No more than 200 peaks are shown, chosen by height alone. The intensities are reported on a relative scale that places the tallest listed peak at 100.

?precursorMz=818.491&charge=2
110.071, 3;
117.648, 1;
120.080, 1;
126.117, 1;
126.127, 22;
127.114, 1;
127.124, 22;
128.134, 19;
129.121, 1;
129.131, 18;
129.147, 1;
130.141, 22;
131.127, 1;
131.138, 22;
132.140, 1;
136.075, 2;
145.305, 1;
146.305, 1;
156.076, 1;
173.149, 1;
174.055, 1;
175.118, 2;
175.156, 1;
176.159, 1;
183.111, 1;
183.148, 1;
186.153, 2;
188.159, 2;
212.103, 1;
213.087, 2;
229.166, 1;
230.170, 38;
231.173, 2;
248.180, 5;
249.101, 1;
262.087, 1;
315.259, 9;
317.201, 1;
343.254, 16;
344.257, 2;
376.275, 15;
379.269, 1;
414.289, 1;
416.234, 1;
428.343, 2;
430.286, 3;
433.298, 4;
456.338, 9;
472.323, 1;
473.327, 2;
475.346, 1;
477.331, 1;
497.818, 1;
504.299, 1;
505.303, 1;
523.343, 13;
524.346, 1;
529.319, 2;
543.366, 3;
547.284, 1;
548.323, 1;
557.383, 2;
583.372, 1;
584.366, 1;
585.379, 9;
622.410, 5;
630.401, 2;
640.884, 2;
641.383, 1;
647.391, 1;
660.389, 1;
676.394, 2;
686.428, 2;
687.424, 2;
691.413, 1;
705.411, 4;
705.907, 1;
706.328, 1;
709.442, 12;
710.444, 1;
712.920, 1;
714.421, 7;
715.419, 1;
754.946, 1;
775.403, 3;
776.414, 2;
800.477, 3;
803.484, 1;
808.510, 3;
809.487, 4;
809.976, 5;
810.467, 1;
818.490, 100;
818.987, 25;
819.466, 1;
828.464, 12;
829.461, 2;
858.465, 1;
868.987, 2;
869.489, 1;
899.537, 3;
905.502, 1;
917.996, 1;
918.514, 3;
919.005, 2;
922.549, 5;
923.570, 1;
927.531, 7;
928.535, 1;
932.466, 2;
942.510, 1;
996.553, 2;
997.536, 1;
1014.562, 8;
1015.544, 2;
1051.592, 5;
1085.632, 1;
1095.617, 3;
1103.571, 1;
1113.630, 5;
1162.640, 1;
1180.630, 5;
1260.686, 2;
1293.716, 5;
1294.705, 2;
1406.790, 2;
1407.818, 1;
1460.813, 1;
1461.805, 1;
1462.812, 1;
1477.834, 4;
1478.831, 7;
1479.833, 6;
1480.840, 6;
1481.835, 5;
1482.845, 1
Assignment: [TMT6plex]-LLEENVSVFK[TMT6plex]
Match confidence: 0.99
PTMs: a TMT 6/10/11-plex tag on the N-terminus and a TMT 6/10/11-plex tag on K10
Chemical formula: C70[13C]8H128N14[15N]2O21
Species: Mus musculus
Measured neutral mass: 1634.967 Da
Order taken from the database: none
Matched peaks: 120.080 -> immonium F; 126.117 -> reporter; 126.127 -> reporter; 127.124 -> reporter; 128.134 -> reporter; 129.131 -> reporter; 130.141 -> reporter; 131.138 -> reporter; 132.140 -> reporter iso1; 230.170 -> whole tag; 231.173 -> whole tag iso1; 315.259 -> a1+; 343.254 -> b1+; 344.257 -> b1+ iso1; 376.275 -> y1+; 428.343 -> a2+; 456.338 -> b2+; 523.343 -> y2+; 524.346 -> y2+ iso1; 557.383 -> a3+; 585.379 -> b3+; 622.410 -> y3+; 686.428 -> a4+; 709.442 -> y4+; 710.444 -> y4+ iso1; 714.421 -> b4+; 715.419 -> b4+ iso1; 808.510 -> y5+; 809.487 -> prec-H2O++; 809.976 -> prec-NH3++; 818.490 -> prec++; 818.987 -> prec++ iso1; 828.464 -> b5+; 829.461 -> b5+ iso1; 899.537 -> a6+; 922.549 -> y6+; 927.531 -> b6+; 928.535 -> b6+ iso1; 996.553 -> b7-H2O+; 997.536 -> b7-NH3+; 1014.562 -> b7+; 1051.592 -> y7+; 1085.632 -> a8+; 1095.617 -> b8-H2O+; 1113.630 -> b8+; 1180.630 -> y8+; 1293.716 -> y9+

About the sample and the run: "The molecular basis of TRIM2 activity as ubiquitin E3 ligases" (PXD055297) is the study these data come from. The study's record names Homo sapiens and Mus musculus. Experimental condition: method: TMT isobaric labelling, high pH reversed-phase fractionation, nanoLC-MS/MS DDA; fraction: fraction 3. Digestion of the proteins employed trypsin. The peptide ions were fragmented by HCD.